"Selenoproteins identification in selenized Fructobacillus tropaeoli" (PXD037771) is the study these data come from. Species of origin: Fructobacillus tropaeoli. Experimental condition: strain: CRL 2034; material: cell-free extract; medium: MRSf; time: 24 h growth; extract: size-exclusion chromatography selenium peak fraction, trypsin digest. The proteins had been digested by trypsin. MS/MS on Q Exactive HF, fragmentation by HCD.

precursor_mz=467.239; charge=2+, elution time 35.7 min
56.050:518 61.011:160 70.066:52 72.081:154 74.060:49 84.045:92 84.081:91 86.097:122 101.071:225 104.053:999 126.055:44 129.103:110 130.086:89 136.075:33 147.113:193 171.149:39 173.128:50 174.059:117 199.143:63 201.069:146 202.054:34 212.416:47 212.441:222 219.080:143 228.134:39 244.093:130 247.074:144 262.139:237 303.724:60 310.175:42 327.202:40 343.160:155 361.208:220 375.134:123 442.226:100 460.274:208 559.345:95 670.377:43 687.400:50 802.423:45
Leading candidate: MDQVVVDK
Conf.: 99%
Could also be: n/a
Elemental formula: C39H68N10O14S; Calculated mass: 932.4637 Da; Bond coverage: 7 of 7; Source protein: CTP synthase (pyrG, A0A3F3H0R7); Species: Fructobacillus tropaeoli; Precursor neutral mass: 932.463 Da
Matched peaks:
147.11  y(1)
262.14  y(2)
361.21  y(3)
460.27  y(4)
559.35  y(5)
687.40  y(6)
802.42  y(7)
247.07  b(2)
375.13  b(3)
129.10  y(1)-H2O
130.09  y(1)-NH3
670.38  y(6)-NH3
219.08  a(2)
171.15  VV-CO internal
199.14  VV internal
228.13  QV internal
244.09  DQ internal
327.20  QVV internal
343.16  DQV internal
442.23  DQVV internal
72.08  V immonium
84.05  Q-NH3 immonium
84.08  K-NH3 immonium
101.07  Q immonium
104.05  M immonium